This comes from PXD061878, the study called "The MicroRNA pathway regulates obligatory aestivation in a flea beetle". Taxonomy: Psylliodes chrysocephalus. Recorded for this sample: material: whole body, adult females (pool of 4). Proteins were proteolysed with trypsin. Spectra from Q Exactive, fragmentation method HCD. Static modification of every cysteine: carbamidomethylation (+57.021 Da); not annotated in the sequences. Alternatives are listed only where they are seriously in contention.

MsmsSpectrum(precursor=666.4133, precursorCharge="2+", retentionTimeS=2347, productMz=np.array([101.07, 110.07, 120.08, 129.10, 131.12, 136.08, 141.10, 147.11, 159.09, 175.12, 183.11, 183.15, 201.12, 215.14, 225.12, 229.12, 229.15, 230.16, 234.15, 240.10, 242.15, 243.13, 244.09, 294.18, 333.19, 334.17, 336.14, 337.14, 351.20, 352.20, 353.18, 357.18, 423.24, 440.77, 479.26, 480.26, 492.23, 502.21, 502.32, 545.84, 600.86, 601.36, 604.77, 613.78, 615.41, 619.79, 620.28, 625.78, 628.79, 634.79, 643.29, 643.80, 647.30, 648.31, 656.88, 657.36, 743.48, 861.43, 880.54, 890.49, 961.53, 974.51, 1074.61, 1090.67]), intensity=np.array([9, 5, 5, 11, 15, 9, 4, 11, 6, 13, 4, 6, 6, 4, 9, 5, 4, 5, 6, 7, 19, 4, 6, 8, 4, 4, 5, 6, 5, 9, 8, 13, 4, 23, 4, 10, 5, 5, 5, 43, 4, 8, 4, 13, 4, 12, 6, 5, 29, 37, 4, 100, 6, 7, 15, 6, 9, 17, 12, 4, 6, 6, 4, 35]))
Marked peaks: 175.12 [y1 +R], 615.41 [y5], 743.48 [y6 +Q], 880.54 [y7 +H], 440.77 [y7 2+], 1090.67 [y9 +PI], 545.84 [y9 2+], 242.15 [b2 +LQ], 600.86 [y10-H2O 2+], 225.12 [b2-NH3], 101.07 [Imm-Q], 110.07 [Imm-H]
Best hit: LQPIHQILTLR [0.99]
Modified residues: none | Monoisotopic mass: 1330.8085 Da | Error: +2.7 ppm | Intensity explained: 27% | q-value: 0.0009 | Source protein: Coatomer subunit alpha (PSYICH_LOCUS14962, A0A9P0GIN8) | Protein positions: 1094-1104 | Order not fixed by the main ion series: L1-Q2, P3-I4, I7-L10